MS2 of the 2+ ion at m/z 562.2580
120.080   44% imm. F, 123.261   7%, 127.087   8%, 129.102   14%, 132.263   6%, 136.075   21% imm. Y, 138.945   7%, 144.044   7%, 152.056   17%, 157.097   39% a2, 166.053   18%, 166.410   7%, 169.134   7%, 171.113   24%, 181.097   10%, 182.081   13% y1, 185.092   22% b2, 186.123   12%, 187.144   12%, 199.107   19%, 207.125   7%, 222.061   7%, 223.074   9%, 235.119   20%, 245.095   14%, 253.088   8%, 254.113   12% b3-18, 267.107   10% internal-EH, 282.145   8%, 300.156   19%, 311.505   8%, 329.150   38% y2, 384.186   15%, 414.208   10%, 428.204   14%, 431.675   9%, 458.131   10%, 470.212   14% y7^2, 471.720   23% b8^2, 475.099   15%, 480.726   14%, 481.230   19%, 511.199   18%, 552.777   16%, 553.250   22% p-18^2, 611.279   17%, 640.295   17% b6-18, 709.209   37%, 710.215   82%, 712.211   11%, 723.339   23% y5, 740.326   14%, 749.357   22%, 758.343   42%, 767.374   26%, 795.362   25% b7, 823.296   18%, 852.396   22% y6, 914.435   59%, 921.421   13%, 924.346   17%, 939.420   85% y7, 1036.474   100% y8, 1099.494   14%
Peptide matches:
  SPSEKEHFY	0.99
Modified residues: none | Elemental formula: C51H70N12O17 | Precursor error: +2.9 ppm | Bonds covered: 6 of 8 | Measured neutral mass: 1122.501 Da | Order taken from the database: K5-H7

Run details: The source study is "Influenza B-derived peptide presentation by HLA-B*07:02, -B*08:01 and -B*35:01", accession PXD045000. Species of origin: Homo sapiens. Experimental condition: strain: C1R.B*35:01; material: B-lymphoblastoid cells; genotype: transfected with HLA-B*35:01; treatment: uninfected; extract: HLA class I peptides immunopurified with W6/32 antibody; fraction: pool 1. These peptides were analyzed without prior protease digestion. Instrument = Q Exactive.